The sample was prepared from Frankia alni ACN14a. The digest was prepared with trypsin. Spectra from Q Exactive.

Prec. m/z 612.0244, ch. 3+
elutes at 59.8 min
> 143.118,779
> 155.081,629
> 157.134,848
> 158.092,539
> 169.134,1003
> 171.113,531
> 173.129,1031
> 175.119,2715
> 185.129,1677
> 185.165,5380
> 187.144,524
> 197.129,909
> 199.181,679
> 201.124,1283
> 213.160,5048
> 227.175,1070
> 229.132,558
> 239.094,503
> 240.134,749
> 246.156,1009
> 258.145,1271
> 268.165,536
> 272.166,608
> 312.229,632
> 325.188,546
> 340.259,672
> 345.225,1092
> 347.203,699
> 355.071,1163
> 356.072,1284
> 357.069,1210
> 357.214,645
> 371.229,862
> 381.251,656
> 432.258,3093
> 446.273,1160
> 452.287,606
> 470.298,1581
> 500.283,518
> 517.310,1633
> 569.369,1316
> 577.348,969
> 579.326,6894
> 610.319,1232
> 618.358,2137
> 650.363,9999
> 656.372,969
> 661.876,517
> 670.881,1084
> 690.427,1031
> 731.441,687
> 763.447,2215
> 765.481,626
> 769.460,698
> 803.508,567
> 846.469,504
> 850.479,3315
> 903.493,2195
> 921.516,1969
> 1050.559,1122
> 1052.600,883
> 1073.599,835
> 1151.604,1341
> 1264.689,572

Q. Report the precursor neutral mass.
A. 1833.051 Da = 3 × (m/z − 1.00728).

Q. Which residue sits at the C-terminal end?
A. Arginine, written R.

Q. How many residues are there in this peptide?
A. Peptide length = 19 residues.

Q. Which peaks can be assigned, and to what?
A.
ion	m/z
y(1)+	175.119
y(2)+	246.156
y(3)+	347.203
y(4)+	446.273
y(5)+	517.310
y(6)+	618.358
y(7)+	731.441
y(8)+	846.469
y(9)+	903.493
y(11)+	1073.599
y(14)++	670.881
b(2)+	185.129
y(1)-NH3+	158.092
y(2)-NH3+	229.132
y(5)-NH3+	500.283
y(14)-H2O++	661.876
a(2)+	157.134
int PGI	268.165
int PGIG	325.188
int ALPV	381.251

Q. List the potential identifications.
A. LALPVPGIGLGDLTAVTAR (0.90)